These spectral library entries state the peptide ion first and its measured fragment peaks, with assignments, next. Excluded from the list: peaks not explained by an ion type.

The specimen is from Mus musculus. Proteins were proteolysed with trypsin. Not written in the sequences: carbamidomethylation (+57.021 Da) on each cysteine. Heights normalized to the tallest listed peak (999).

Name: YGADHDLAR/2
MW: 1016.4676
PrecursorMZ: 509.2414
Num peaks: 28
101.071 96 int(GA-CO)
110.072 264 immonium H
129.065 59 int(GA)
136.076 999 immonium Y
158.092 113 y1-NH3
175.119 470 y1
193.096 112 a2
221.092 450 b2
244.090 75 int(GAD)
246.155 76 y2
292.127 81 b3
306.166 482 y5++
354.675 60 y6-H2O++
359.239 361 y3
363.678 323 y6++
390.191 164 y7-H2O++
399.200 224 y7++
418.703 87 y8-H2O++
427.708 939 y8++
474.266 393 y4
500.230 65 p-H2O++
500.727 146 p-NH3++
611.325 553 y5
659.242 62 b6
726.352 284 y6
797.385 157 y7
837.375 54 y8-NH3
854.410 428 y8
Estimated confidence: 99%

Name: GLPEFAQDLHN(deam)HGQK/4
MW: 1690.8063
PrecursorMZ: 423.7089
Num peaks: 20
101.071 128 immonium Q
102.055 87 immonium E
110.072 327 immonium H
120.081 500 immonium F
129.102 323 y1-H2O
130.086 147 y1-NH3
143.118 999 a2
147.113 232 y1
171.113 178 b2
278.810 108 y7+++
332.192 119 y3
361.170 151 y6++
374.171 153 int(PEF)
445.210 98 int(PEFA)
469.251 250 y4
530.746 95 y9-NH3++
566.267 87 y10-NH3++
584.279 198 y5
688.291 110 int(PEFAQD)
721.334 90 y6
Estimated confidence: 99%